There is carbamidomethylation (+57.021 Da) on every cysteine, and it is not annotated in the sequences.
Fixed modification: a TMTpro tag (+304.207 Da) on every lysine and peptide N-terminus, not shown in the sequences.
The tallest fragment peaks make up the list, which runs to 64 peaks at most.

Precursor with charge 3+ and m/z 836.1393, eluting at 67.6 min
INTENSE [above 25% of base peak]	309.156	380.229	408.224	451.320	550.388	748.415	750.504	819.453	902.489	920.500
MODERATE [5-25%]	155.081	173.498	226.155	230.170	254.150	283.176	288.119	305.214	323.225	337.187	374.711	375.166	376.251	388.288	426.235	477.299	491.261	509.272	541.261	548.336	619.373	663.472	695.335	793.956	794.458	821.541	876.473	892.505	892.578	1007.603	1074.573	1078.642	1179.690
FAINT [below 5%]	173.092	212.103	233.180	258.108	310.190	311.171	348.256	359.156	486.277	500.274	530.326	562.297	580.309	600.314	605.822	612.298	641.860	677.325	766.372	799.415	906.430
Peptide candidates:
* ATAAEATPGPGVTADAASIVK - 0.99
Mods: only the fixed ones
Elemental formula: C97[13C]14H186N24[15N]4O36
Monoisotopic mass: 2505.3936 Da
Error: +1.0 ppm
Cleavages seen: 17 of 20
Taxon: Rattus norvegicus
Observed mass: 2505.396 Da
Order taken from the database: P8-G9, P10-V12
Explained peaks: {"y1": 451.320, "y2": 550.388, "y3": 663.472, "y4": 750.504, "y5": 821.541, "y6": 892.578, "y7": 1007.603, "y8": 1078.642, "y9": 1179.690, "y14^2+": 793.956, "b1": 376.251, "b2": 477.299, "b3": 548.336, "b4": 619.373, "b5": 748.415, "b6": 819.453, "b7": 920.500, "b9": 1074.573, "b3-H2O": 530.326, "b7-H2O": 902.489, "a1": 348.256, "a7": 892.505, "int PG": 155.081, "int TA": 173.092, "int GPG": 212.103, "int PGV": 254.150, "int ADA": 258.108, "int TAD": 288.119, "int PGPG": 309.156, "int GPGV": 311.171, "int TADA": 359.156, "int PGPGV": 408.224, "int PGVTA": 426.235, "int PGPGVT": 509.272, "int PGVTAD": 541.261, "intact tag": 305.214, "y14^2+ iso1": 794.458}

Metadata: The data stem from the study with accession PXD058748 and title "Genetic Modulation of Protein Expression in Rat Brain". Taxon: Rattus norvegicus. Sample details: material: whole brain. The peptides come from proteins digested with trypsin. Fragmentation was carried out by HCD, with Orbitrap Fusion as the instrument.